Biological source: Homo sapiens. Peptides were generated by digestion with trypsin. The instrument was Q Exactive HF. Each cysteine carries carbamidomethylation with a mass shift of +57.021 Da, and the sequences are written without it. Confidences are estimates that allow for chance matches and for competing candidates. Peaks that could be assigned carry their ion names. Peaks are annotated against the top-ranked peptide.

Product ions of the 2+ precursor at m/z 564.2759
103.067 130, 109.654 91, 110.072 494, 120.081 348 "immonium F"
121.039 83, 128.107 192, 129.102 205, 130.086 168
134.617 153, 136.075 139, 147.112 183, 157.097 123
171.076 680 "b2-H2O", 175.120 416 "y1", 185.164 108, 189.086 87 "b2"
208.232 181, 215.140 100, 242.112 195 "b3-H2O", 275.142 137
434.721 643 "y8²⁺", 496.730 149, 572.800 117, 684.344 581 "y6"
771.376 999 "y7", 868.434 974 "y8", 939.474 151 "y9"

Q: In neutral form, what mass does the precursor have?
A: With 1.00728 as the proton mass, (m/z − 1.00728) × 2 = 1126.537 Da.

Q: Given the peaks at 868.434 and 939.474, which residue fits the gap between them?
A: The spacing of 71.040 matches alanine (A), whose residue mass is 71.037.

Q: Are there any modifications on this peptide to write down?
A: Nope.

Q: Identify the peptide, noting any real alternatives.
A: TSAPSGSFFAR 99%

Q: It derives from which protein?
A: Growth arrest-specific protein 2 (GAS2, O43903), residues 100 to 110.

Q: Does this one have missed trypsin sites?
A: No missed sites.

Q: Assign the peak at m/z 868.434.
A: m/z 868.434 is due to y8, that is, the last 8 residues (PSGSFFAR), charge 1+.